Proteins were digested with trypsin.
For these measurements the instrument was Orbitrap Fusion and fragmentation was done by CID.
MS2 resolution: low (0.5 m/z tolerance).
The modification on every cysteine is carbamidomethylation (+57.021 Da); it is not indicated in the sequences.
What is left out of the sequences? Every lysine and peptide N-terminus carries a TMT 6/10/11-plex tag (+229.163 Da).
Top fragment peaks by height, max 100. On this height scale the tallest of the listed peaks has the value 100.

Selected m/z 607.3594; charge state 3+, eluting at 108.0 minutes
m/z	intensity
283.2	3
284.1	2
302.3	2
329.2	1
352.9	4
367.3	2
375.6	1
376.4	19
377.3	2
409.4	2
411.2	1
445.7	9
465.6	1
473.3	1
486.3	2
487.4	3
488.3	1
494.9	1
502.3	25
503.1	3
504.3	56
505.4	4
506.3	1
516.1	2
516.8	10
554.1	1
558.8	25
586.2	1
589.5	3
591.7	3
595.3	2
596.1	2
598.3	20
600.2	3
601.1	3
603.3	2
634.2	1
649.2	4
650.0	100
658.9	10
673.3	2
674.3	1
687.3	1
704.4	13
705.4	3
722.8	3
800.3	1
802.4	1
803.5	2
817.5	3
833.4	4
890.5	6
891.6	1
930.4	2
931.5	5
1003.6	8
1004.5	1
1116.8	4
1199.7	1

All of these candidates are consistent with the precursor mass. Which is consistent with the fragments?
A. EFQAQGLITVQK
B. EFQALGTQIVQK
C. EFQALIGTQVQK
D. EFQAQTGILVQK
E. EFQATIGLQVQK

Option A: EFQAQGLITVQK.

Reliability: near certain
Peak identities: 650.0 [b10-H2O²⁺], 504.3 [y2], 558.8 [b8²⁺ or y8²⁺], 502.3 [b7²⁺], 376.4 [y1], 704.4 [y4], 658.9 [b10²⁺], 445.7 [b6²⁺], 1003.6 [b7], 890.5 [b6], 833.4 [b5], 505.4 [y2+i], 1116.8 [b8], 352.9 [y4²⁺], 487.4 [y2-NH3], 817.5 [y5], 705.4 [b4], 377.3 [y1+i], 891.6 [b6+i], 1004.5 [b7+i]